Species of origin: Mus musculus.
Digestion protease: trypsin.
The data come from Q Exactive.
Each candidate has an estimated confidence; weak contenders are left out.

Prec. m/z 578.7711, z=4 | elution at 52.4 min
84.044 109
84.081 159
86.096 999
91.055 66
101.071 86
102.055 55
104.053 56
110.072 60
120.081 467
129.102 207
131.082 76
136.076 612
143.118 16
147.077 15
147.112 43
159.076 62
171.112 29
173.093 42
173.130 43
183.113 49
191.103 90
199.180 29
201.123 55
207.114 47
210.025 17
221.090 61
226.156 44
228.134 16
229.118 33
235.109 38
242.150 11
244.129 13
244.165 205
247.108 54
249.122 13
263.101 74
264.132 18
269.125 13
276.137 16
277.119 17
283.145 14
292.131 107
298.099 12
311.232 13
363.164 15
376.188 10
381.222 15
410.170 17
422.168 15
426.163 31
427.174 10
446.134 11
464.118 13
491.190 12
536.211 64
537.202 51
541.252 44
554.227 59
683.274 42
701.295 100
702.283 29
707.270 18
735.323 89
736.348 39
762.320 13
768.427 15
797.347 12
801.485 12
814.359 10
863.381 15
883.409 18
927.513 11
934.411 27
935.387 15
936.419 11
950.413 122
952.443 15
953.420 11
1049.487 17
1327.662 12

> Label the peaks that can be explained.
147.112: y1; 244.165: y2; 381.222: y3; 541.252: y4; 735.323: y6; 863.381: y7; 950.413: y8; 1049.487: y9; 292.131: b2; 554.227: b4; 701.295: b5; 814.359: b6; 129.102: y1-H2O; 226.156: y2-H2O; 422.168: b3-NH3; 536.211: b4-H2O; 537.202: b4-NH3; 683.274: b5-H2O; 797.347: b6-NH3; 883.409: b7-H2O; 101.071: a1; 264.132: a2; 131.082: int. SA-CO; 143.118: int. AV-CO; 159.076: int. SA; 171.112: int. AV; 183.113: int. LS-H2O; 201.123: int. LS; 207.114: int. AY-CO; 221.090: int. YG; 228.134: int. GAV; 235.109: int. AY; 263.101: int. FD; 363.164: int. AYGA; 410.170: int. FDF; 426.163: int. YFD; 84.044: Imm-Q-NH3; 84.081: Imm-K-NH3; 86.096: Imm-L/I; 110.072: Imm-H; 120.081: Imm-F; 136.076: Imm-Y

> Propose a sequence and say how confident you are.
QYFDFLSAYGAVSQGHC(cam)HPK - 99%